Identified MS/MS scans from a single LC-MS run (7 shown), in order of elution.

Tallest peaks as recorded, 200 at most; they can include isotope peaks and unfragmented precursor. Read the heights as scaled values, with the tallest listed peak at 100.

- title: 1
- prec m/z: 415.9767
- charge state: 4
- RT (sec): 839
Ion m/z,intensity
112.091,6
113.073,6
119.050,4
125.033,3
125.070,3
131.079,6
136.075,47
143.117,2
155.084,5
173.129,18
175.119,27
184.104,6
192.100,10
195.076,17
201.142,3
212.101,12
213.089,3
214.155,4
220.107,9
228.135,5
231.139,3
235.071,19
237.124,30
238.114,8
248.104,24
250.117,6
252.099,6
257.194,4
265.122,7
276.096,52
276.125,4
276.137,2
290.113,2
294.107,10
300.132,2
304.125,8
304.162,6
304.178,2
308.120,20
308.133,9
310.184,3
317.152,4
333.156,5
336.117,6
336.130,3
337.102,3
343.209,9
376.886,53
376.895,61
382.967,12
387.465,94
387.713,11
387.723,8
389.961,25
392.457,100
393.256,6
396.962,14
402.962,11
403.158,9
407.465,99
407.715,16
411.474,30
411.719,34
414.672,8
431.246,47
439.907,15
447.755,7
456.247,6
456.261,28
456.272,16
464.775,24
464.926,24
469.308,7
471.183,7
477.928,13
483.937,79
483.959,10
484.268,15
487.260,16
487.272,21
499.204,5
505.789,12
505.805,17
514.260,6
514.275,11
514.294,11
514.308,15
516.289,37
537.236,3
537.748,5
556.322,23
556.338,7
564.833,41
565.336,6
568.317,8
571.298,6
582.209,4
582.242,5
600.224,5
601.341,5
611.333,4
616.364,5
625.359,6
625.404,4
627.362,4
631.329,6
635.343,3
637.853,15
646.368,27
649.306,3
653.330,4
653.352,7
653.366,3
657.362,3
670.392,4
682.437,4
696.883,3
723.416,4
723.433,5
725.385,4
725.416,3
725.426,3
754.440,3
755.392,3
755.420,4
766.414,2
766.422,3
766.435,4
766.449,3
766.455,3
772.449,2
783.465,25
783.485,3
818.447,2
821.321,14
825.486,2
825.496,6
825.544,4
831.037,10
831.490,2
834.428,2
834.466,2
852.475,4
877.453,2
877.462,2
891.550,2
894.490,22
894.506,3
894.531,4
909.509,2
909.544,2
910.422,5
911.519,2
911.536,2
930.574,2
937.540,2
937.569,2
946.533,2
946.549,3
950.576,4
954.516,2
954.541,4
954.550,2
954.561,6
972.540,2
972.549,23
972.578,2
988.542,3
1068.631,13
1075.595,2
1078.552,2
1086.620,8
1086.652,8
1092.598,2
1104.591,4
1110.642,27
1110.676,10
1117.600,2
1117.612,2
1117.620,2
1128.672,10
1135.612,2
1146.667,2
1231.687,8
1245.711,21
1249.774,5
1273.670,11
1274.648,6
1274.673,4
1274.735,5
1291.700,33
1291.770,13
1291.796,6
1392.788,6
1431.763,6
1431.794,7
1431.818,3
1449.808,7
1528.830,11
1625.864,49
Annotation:
y1 +R 175.119
y2 +E 304.162
y7(2+) 464.775
y7(3+) 310.184
y8(2+) +V 514.308
y8(3+) 343.209
y9 +T 1128.672
y9(2+) 564.833
y9(3+) 376.895
y10 +Y 1291.700
y10(2+) 646.368
y10(3+) 431.246
y11 +T 1392.788
y11(2+) 696.883
y11(3+) 464.926
y12 +G 1449.808
y12(2+) 725.385
y12(3+) 483.937
y13(3+) +P 516.289
y13(4+) 387.465
b2 +NP 212.101
y4-NH3 514.275
y6-NH3 783.465
y7-NH3 911.519
y7-NH3(2+) 456.261
y8-NH3(2+) 505.789
y9-H2O 1110.642
y9-NH3(2+) 556.322
y10-NH3(2+) 637.853
y12-H2O 1431.794
y13-H2O 1528.830
b2-NH3 195.076
b3-NH3 252.099
a2 184.104
p-H2O(4+) 411.474
p-NH3(4+) 411.719
internal PG 155.084
internal VQ 228.135
internal TY-CO 237.124
internal TY 265.122
imm(Y) 136.075
y13(4+)+i 387.713
y13(4+)+i 387.723
y12(3+)+i 484.268
y9(2+)+i 565.336
Shortlist: {"NPGTYTVQIRARER": "very strong"}
Mods: none; Chemical formula: C70H117N25O22; Order not fixed by the main ion series: Q8-R12

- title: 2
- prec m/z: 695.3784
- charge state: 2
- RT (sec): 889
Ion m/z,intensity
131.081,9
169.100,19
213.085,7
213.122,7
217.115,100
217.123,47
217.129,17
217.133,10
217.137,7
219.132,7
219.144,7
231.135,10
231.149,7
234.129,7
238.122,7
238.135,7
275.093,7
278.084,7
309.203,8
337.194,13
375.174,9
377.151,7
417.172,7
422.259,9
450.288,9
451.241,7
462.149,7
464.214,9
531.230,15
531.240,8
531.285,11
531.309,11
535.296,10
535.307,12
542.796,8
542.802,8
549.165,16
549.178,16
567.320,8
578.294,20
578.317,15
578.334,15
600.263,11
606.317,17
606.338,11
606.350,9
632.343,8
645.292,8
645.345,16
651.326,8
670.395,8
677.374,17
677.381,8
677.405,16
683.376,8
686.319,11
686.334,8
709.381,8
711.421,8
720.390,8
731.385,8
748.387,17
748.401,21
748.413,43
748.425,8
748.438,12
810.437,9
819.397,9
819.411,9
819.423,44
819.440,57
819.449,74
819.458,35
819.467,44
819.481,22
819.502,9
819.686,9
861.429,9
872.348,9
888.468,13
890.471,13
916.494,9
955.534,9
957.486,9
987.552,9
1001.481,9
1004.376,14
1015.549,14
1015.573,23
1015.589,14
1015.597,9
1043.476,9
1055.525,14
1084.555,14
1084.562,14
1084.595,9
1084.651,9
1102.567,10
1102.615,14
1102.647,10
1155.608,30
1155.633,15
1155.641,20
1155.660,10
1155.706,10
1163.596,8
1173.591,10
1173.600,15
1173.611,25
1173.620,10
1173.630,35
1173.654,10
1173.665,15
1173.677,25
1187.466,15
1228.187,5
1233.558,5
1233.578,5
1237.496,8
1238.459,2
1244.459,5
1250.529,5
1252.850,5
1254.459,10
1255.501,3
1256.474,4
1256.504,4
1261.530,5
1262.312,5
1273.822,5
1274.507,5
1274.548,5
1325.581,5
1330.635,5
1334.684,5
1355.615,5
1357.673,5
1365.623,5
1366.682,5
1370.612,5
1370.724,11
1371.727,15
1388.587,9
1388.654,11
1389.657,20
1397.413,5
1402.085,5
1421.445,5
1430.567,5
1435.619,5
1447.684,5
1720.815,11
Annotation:
y2 +PT 217.115
y4 +SA 375.174
b5 535.296
b6 +A 606.338
b7 +A 677.374
b8 +A 748.413
b9 +A 819.449
b10 +P 916.494
b11 +V 1015.573
b12 +S 1102.615
b13 +A 1173.630
b8-NH3 731.385
b12-H2O 1084.595
b12-H2O(2+) 542.802
b13-H2O 1155.633
b13-H2O(2+) 578.317
a6 578.334
Shortlist: {"VLQHGAAAAPVSAPT": "very strong"}
Mods: none; Chemical formula: C61H100N18O19; Order not fixed by the main ion series: V1-G5, P14-T15

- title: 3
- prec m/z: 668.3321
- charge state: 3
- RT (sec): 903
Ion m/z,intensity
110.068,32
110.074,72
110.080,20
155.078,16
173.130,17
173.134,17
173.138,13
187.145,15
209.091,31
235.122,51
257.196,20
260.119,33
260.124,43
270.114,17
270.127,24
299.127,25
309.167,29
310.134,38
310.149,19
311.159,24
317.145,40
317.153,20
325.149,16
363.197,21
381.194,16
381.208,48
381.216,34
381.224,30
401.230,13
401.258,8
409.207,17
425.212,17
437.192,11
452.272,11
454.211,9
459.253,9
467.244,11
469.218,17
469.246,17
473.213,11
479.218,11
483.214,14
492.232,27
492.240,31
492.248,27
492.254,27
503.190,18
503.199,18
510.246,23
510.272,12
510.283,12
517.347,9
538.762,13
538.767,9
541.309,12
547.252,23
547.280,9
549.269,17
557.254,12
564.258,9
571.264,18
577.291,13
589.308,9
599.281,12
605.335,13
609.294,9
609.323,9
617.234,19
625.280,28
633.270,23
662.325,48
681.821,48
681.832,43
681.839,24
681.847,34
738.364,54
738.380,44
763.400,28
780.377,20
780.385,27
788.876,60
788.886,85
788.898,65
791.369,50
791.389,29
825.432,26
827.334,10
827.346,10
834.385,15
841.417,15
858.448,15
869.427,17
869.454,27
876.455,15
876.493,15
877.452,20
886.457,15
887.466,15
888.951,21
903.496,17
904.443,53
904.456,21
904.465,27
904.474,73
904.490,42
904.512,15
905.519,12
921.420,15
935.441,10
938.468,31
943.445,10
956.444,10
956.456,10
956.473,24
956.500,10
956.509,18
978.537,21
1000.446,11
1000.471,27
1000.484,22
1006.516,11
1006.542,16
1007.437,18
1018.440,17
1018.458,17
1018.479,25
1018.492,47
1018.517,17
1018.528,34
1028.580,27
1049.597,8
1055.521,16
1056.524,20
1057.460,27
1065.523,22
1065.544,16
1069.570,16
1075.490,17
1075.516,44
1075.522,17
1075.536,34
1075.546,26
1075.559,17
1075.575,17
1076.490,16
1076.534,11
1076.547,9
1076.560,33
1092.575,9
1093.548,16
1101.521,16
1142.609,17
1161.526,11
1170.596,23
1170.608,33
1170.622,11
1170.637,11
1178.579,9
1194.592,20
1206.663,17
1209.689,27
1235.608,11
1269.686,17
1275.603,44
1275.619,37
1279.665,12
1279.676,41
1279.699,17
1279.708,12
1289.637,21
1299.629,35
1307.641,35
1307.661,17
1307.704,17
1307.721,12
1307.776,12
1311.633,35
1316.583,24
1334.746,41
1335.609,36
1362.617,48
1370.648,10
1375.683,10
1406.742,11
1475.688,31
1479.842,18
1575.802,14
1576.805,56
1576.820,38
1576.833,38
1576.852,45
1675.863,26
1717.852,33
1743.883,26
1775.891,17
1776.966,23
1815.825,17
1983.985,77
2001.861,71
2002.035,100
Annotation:
y2 +HN 270.127
y7 834.385
y8 +T 935.441
y10 +SR 1178.579
y11 +P 1275.619
y12 +S 1362.617
y12(2+) 681.832
y13 +I 1475.688
y13(2+) 738.364
y14 +T 1576.805
y14(2+) 788.898
y15 +V 1675.863
y16 +T 1776.966
y16(2+) 888.951
b8 825.432
y10-NH3 1161.526
y14-NH3(2+) 780.385
b2-H2O 209.091
b3-H2O 310.134
b4-H2O 409.207
b5-H2O 510.246
b16-H2O(2+) 858.448
p-H2O(3+) 662.325
imm(H) 110.074
Shortlist: {"EPTVTISPSRTEALNHHN": "strong"}
Mods: none; Chemical formula: C84H135N27O30; Order not fixed by the main ion series: E1-P2, S9-R10, E12-H16, H17-N18

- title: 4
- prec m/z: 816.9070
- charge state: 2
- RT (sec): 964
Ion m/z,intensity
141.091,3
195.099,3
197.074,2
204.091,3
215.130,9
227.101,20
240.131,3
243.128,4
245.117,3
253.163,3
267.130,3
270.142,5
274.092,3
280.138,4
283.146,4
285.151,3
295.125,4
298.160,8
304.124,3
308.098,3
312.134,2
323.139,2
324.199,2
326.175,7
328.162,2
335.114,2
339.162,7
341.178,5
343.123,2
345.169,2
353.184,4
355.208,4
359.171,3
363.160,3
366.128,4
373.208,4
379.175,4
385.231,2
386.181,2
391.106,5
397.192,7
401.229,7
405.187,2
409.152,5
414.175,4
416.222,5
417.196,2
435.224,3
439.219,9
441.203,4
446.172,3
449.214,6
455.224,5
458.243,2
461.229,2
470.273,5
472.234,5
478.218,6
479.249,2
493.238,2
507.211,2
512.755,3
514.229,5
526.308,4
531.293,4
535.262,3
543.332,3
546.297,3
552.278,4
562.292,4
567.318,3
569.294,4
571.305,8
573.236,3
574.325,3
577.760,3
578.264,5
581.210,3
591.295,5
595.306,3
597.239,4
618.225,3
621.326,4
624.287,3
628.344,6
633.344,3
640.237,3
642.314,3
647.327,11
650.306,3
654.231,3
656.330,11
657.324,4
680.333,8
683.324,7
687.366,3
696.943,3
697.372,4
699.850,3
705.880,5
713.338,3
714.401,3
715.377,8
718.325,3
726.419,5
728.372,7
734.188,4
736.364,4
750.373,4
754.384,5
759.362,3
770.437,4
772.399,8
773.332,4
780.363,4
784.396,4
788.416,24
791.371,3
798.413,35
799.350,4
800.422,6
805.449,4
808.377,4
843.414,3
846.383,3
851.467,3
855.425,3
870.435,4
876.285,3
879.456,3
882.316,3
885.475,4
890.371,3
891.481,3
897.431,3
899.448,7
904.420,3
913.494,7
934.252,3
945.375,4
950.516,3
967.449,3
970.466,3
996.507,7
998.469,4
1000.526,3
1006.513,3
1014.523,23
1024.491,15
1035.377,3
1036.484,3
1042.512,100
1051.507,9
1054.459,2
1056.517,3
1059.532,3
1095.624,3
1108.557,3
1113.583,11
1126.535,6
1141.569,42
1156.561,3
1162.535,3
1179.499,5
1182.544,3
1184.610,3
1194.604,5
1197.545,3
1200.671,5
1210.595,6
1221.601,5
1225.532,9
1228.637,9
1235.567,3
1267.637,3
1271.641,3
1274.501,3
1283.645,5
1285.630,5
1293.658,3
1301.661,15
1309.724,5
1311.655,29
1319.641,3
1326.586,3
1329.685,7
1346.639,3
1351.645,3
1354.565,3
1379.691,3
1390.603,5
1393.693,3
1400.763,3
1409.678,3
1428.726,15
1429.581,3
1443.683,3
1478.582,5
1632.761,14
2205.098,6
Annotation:
y4 405.187
y6 +VS 591.295
y13 1319.641
b2 +EI 243.128
b4 +AR 470.273
b5 +T 571.305
b6 +G 628.344
b7 +S 715.377
b9 +TP 913.494
b10 +E 1042.512
b11 +V 1141.569
b12 +S 1228.637
b13 +T 1329.685
b14 +V 1428.726
b15(2+) +D 772.399
y13-H2O 1301.661
b7-H2O 697.372
b8-H2O 798.413
b10-H2O 1024.491
b10-H2O(2+) 512.755
b11-H2O(2+) 562.292
b12-H2O 1210.595
b13-H2O 1311.655
b13-H2O(2+) 656.330
b14-H2O(2+) 705.880
a5 543.332
a9 885.475
a10 1014.523
a11 1113.583
p-NH3(2+) 808.377
internal PE 227.101
internal PEV 326.175
internal EVST 417.196
Shortlist: {"EIARTGSTPEVSTVDA": "very strong"}
Mods: none; Chemical formula: C67H113N19O28; Order not fixed by the main ion series: E1-I2, T8-P9

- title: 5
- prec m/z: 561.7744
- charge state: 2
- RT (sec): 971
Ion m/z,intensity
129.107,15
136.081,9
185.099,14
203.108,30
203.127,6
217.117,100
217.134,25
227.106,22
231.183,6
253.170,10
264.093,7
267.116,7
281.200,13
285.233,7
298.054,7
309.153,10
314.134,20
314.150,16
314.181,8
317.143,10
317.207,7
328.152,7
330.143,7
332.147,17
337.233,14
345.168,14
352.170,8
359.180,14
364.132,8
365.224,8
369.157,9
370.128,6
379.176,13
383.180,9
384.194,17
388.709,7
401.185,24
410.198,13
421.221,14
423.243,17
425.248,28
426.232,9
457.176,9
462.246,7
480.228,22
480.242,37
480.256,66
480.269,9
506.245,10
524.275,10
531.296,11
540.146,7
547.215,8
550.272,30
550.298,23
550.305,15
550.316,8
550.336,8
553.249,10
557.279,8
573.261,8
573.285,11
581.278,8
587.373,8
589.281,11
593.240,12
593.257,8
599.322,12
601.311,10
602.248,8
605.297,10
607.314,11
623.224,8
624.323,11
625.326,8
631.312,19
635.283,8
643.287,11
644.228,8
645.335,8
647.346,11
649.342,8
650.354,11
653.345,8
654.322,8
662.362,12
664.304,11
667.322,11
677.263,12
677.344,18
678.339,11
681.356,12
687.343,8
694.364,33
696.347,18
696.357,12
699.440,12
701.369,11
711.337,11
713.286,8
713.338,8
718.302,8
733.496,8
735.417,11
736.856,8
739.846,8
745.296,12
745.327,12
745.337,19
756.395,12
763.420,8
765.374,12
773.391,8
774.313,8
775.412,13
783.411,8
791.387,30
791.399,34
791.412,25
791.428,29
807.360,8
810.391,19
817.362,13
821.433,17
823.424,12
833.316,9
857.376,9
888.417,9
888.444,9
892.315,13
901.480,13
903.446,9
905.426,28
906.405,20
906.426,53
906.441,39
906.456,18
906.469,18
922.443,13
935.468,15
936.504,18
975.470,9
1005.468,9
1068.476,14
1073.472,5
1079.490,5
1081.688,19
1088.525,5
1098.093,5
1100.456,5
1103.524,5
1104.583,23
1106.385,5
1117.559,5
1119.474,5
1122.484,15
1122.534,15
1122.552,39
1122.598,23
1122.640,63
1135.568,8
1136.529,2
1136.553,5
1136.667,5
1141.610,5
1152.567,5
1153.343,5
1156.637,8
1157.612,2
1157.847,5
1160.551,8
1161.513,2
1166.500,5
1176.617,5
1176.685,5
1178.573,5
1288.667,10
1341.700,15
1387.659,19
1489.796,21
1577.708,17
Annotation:
y2 +PT 217.117
y3 +D 332.147
y6 +PGI 599.322
y7 +P 696.357
y8 +S 783.411
b9 678.339
b10 +I 791.399
b11 +D 906.426
y3-H2O 314.134
y6-H2O 581.278
y8-H2O 765.374
b7-H2O 506.245
b10-H2O 773.391
b11-H2O 888.417
a10 763.420
p-NH3(2+) 553.249
p 1122.552
Shortlist: {"GPAGGSPPGIDPT": "strong"}
Mods: none; Chemical formula: C48H75N13O18; Order not fixed by the main ion series: G1-G5, P8-G9, P12-T13

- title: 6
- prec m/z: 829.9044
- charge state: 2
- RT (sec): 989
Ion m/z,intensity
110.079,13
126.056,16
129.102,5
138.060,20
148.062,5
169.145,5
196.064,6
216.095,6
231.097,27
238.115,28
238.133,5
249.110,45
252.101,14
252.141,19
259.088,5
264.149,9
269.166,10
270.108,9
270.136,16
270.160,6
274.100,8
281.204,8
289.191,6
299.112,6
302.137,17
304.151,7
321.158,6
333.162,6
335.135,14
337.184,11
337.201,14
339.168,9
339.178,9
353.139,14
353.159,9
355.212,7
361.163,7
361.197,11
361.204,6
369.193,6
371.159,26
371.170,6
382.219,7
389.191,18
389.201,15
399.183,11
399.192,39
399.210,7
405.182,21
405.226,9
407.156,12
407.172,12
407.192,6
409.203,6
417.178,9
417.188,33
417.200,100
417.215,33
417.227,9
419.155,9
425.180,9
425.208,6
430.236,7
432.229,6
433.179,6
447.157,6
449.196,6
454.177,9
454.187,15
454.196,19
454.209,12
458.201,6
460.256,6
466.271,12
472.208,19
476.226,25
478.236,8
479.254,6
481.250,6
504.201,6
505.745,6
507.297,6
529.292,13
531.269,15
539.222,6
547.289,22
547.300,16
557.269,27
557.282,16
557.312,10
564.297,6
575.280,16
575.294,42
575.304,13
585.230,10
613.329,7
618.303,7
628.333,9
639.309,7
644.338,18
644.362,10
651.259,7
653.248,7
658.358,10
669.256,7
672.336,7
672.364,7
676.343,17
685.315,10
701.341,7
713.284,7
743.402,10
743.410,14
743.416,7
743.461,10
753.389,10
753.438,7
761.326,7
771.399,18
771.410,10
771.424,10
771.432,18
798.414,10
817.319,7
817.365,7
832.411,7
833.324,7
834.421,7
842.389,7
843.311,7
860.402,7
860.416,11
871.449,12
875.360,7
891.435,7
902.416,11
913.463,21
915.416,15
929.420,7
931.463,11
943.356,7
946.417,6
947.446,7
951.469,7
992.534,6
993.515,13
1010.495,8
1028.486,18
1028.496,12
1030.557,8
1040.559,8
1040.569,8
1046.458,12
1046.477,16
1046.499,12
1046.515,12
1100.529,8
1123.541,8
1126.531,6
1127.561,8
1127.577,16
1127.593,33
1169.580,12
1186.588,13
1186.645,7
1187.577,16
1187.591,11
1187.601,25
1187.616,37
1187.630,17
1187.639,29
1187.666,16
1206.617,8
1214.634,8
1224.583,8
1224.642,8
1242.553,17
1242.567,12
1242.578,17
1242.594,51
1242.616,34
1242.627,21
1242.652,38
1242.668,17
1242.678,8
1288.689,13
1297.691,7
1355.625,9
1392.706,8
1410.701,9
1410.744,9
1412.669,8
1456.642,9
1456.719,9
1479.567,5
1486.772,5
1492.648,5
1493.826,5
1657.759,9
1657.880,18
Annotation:
y1 +E 148.062
y2 +T 249.110
y4 +PA 417.200
y6 +PV 613.329
y10 993.515
y12 +PP 1187.601
y13 +T 1288.689
b3 +DPG 270.108
b4 +T 371.159
b5 +T 472.208
b9 860.416
b10 +S 947.446
b11 +V 1046.499
b13 +PV 1242.616
b15 +PA 1410.701
y2-H2O 231.097
y3-H2O 302.137
y4-H2O 399.183
y12-H2O 1169.580
b3-H2O 252.101
b4-H2O 353.139
b5-H2O 454.196
b9-H2O 842.389
b10-H2O 929.420
b11-H2O 1028.486
b13-H2O 1224.583
b15-H2O 1392.706
a9 832.411
a13 1214.634
internal PPG 252.141
internal PPGH 389.201
internal PVPAT 466.271
internal PPGHS 476.226
internal PPGHSV 575.294
Shortlist: {"DPGTTPPGHSVPVPATE": "strong"}
Mods: none; Chemical formula: C72H111N19O26; Order not fixed by the main ion series: D1-G3, G8-H9, P12-V13, P14-A15

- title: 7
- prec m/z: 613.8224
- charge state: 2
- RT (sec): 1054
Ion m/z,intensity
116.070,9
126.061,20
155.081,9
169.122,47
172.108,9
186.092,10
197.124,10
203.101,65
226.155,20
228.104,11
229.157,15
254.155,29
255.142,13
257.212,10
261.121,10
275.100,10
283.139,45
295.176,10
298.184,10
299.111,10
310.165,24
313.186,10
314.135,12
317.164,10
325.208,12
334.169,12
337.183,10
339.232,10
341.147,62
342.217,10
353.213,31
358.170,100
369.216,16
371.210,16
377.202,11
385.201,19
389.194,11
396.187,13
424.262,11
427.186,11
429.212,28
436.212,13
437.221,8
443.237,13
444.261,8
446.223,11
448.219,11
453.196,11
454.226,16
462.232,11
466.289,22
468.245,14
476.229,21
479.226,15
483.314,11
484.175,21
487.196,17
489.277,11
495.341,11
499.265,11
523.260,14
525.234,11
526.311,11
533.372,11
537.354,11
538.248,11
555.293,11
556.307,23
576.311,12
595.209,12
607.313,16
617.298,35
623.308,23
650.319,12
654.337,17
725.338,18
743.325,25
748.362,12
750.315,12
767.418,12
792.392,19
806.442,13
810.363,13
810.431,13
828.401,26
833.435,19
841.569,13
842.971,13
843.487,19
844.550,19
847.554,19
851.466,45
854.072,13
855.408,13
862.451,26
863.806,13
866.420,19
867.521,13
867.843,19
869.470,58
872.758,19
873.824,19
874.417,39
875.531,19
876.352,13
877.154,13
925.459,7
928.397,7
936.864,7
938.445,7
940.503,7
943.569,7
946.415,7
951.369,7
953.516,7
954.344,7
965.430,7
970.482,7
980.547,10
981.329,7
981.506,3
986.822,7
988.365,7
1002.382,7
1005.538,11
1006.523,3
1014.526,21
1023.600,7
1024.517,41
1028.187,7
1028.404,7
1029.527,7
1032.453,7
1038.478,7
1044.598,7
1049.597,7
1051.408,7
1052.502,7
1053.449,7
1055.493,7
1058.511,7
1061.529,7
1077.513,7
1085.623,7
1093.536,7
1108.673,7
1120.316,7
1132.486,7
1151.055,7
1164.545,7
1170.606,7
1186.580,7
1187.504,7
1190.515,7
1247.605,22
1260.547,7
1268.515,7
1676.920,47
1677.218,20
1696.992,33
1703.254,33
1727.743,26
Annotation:
y3 +GQG 261.121
y4 +P 358.170
y5 +A 429.212
y7 +TS 617.298
y10 +IGS 874.417
b2 +GP 155.081
b3 +V 254.155
b4 +V 353.213
b5 +I 466.289
b10 869.470
y4-NH3 341.147
y9-H2O 743.325
y12-NH3 1055.493
b10-H2O 851.466
b12-H2O 1005.538
a3 226.155
internal PGQ 283.139
Shortlist: {"GPVVIGSTSAPGQG": "strong"}
Mods: none; Chemical formula: C52H87N15O19; Order not fixed by the main ion series: G1-P2, G6-S7, T8-S9, G12-G14

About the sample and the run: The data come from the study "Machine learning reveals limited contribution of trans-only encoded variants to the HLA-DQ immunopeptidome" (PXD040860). The biological source of the sample is Homo sapiens. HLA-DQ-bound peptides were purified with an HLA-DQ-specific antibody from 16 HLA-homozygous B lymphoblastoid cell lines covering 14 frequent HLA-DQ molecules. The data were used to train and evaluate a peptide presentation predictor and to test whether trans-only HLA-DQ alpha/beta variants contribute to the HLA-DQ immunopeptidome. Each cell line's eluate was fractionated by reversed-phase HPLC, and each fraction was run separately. The sample: run type: fraction series; strain: IHW09043; material: HLA-homozygous B lymphoblastoid cells; medium: RPMI with 15% fetal bovine serum and sodium pyruvate; extract: HLA-DQ-bound peptides (SPVL3 antibody affinity eluate); fraction: RP-HPLC fraction 17. Proteolytic digestion was not part of the sample preparation. Acquisition was done on TripleTOF 5600.